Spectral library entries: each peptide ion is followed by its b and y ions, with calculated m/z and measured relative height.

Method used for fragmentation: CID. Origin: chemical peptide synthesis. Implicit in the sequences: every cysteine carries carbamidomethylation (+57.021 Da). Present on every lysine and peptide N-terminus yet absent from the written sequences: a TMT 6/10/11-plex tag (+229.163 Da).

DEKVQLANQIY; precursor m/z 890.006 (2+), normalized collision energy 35
1. 345.197/6 = b1+
2. 474.240/2 = b2+
3. 529.816/9 = b5++
4. 586.358/14 = b6++
5. 621.877/14 = b7++
6. 678.898/28 = b8++
7. 721.388/3 = y6+
8. 742.927/100 = b9++
9. 799.469/75 = b10++
10. 831.498/5 = b3+
11. 849.446/2 = y7+
12. 930.566/5 = b4+
13. 1058.625/7 = b5+
14. 1171.709/6 = b6+
15. 1242.746/8 = b7+
16. 1305.773/2 = y9+
17. 1356.789/4 = b8+
18. 1434.815/5 = y10+

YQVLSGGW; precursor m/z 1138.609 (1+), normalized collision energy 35
1. 393.234/19 = b1+
2. 519.256/1 = y5+
3. 521.292/70 = b2+
4. 618.325/1 = y6+
5. 620.361/87 = b3+
6. 733.445/100 = b4+
7. 746.383/3 = y7+
8. 820.477/73 = b5+
9. 877.498/41 = b6+
10. 934.520/71 = b7+

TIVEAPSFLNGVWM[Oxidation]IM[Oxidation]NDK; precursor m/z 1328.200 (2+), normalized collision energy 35
1. 376.276/14 = y1+
2. 444.302/11 = b2+
3. 491.303/6 = y2+
4. 543.370/22 = b3+
5. 605.346/11 = y3+
6. 672.413/81 = b4+
7. 743.450/100 = b5+
8. 752.381/6 = y4+
9. 865.465/14 = y5+
10. 927.535/8 = b7+
11. 1012.500/6 = y6+
12. 1057.018/11 = y16++
13. 1074.603/17 = b8+
14. 1163.095/8 = y18++
15. 1187.687/31 = b9+
16. 1198.580/28 = y7+
17. 1297.648/67 = y8+
18. 1301.730/28 = b10+
19. 1354.670/8 = y9+
20. 1358.752/6 = b11+
21. 1457.820/31 = b12+
22. 1468.713/11 = y10+
23. 1581.797/11 = y11+
24. 1643.899/19 = b13+
25. 1728.865/3 = y12+
26. 1790.935/6 = b14+
27. 1904.019/8 = b15+
28. 1912.950/42 = y14+
29. 1983.987/19 = y15+

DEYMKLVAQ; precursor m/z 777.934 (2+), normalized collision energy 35
1. 345.197/7 = b1+
2. 474.240/7 = b2+
3. 563.304/26 = b5++
4. 605.839/10 = y8++
5. 619.846/73 = b6++
6. 637.303/4 = b3+
7. 669.381/94 = b7++
8. 704.899/100 = b8++
9. 768.344/6 = b4+
10. 787.524/3 = y5+
11. 918.564/5 = y6+
12. 1081.628/7 = y7+
13. 1125.601/2 = b5+
14. 1210.670/6 = y8+
15. 1238.686/2 = b6+
16. 1337.754/2 = b7+
17. 1408.791/2 = b8+